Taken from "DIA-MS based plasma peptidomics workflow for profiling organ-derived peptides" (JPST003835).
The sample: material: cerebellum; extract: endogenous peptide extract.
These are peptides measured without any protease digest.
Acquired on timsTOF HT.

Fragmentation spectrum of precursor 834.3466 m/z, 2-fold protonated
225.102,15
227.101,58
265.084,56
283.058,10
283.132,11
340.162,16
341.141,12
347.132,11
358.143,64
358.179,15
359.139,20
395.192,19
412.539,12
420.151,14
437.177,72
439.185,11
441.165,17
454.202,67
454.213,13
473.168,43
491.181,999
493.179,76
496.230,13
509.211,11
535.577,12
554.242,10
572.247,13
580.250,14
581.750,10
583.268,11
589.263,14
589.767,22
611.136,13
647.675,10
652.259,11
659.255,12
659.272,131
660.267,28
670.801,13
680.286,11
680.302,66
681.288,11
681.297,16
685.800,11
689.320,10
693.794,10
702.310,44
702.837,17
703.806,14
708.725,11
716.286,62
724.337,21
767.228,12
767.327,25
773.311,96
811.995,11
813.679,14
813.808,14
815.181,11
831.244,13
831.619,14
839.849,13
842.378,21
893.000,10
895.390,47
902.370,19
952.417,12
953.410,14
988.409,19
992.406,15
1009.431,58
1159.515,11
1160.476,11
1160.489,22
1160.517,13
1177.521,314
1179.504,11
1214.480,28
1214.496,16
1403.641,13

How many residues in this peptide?
Residues: 17.

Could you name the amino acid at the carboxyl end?
Aspartate, D.

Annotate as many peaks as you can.
y4 491.181; b13 1177.521; y6 659.272; y8 773.311; b5-NH3 437.177; b5 454.202; b7 680.302; PEM internal 358.143; y7 716.286; b11 1009.431; PE internal 227.101; y2 265.084; b9 895.390; y4-H2O 473.168; b8 767.327; b13-NH3 1160.489; PAPE internal 395.192; y10 988.409; b4 340.162; y12 1214.496; b11-NH3 992.406; b13-H2O M+1 1160.517; b15 1403.641; b10 952.417; b13-H2O 1159.515

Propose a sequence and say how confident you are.
GPGQNPESQGGPAPEMD (0.90)

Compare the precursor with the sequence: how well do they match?
The m/z should be 834.3519 in theory, so the error is -6.4 ppm.

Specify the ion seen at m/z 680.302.
Assignment for m/z 680.302: b7, i.e. the first 7 residues (GPGQNPE), charge 1+.